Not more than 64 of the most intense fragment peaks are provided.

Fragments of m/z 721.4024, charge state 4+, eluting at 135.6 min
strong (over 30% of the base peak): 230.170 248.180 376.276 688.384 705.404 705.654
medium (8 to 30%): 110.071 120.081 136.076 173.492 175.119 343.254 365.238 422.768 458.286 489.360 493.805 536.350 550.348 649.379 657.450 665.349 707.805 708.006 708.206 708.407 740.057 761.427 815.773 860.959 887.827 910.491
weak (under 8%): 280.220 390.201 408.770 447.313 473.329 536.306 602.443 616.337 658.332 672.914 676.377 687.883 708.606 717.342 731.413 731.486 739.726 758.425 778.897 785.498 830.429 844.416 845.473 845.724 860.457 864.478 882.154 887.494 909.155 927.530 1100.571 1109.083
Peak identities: precursor-CH4SO++++ 13C = 705.654; precursor-CH4SO++++ = 705.404; whole tag = 230.170; y1 = 376.276; y10++ = 761.427; b5++ = 493.805; b3++ = 422.768; imm Y = 136.076; y2 = 489.360; b4++ = 458.286; b6++ = 550.348; y4 = 731.486; y7-NH3++ = 536.306; y3 = 602.443
Assignment: (+229.16)-K(+229.16)QEAAIM(+15.99)DYNRDIEEILK(+229.16), 0.99
Explained intensity: 44%; Backbone bonds with an ion: 9 of 17; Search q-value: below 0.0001; From protein: Laminin subunit gamma-1 (LAMC1, A0A8D0REQ7); Species: Sus scrofa; Neutral mass: 2881.580 Da; Residues the ladder does not order: K1-E3, M7-D8, Y9-E14

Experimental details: The sample under study is from Sus scrofa domesticus. Sample conditions: strain: Large White; material: myocardial tissue. The digestion used trypsin. The instrument was Orbitrap Fusion, and the fragmentation method was HCD.